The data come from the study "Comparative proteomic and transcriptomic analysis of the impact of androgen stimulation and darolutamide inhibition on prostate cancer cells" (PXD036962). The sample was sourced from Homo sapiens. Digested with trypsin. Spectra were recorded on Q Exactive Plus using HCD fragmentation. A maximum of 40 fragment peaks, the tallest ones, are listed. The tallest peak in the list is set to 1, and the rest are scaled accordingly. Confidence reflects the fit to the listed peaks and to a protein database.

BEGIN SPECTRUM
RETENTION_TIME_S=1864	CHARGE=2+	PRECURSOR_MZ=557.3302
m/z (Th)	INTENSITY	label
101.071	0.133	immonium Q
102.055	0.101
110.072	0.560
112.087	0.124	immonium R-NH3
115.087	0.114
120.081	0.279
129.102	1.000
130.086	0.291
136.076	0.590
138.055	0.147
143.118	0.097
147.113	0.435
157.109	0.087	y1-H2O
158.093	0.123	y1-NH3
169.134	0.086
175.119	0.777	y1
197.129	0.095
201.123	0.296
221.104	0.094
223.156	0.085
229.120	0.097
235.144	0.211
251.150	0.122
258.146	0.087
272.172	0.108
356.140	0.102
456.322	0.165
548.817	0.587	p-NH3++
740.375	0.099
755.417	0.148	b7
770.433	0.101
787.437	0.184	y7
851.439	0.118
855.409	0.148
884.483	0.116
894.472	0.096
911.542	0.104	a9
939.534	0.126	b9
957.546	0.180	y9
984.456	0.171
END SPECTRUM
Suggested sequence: RGLQATQLAR (prob. 90%)
Modified residues: none
Formula: C46H84N18O14
Matched intensity: 30%
Bonds covered: 4 of 9
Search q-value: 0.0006
Protein's organism: Homo sapiens
Precursor neutral mass: 1112.646 Da
Order not fixed by the main ion series: G2-L3, Q4-Q7, L8-A9